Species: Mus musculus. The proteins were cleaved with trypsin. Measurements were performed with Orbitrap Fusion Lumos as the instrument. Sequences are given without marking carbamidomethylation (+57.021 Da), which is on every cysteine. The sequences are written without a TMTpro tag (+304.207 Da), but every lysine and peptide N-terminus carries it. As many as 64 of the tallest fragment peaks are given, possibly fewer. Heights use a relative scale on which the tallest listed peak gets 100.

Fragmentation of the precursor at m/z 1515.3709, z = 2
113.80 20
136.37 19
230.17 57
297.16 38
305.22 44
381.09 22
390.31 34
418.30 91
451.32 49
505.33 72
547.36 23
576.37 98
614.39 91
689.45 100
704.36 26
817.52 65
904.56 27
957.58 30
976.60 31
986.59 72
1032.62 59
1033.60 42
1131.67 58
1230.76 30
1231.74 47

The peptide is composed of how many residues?
Length: 24 residues.

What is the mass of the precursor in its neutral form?
3028.727 Da, found by subtracting 1.00728 from the m/z and multiplying the difference by 2.

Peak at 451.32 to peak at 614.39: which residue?
The separation is 163.07, consistent with tyrosine (Y) at residue mass 163.06.

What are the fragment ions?
y1+ at 451.32, y2+ at 614.39, y6+ at 986.59, b1+ at 418.30, b2+ at 505.33, b3+ at 576.37, b4+ at 689.45, b5+ at 817.52, b6+ at 904.56, b8+ at 1032.62, b9+ at 1131.67, b10+ at 1230.76, b7-H2O+ at 957.58, a1+ at 390.31, int PAQ at 297.16, cleaved tag at 305.22

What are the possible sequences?
ISALQSAGVVVSMSPAQLGTTIYK (99%)

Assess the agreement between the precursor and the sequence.
The theoretical m/z is 1515.3637, which gives an error of +4.8 ppm.

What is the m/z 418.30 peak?
m/z 418.30 is b1+: the first residue (I), charge 1+.

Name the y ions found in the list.
y1, y2 and y6.

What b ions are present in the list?
b1, b2, b3, b4, b5, b6, b8, b9 and b10.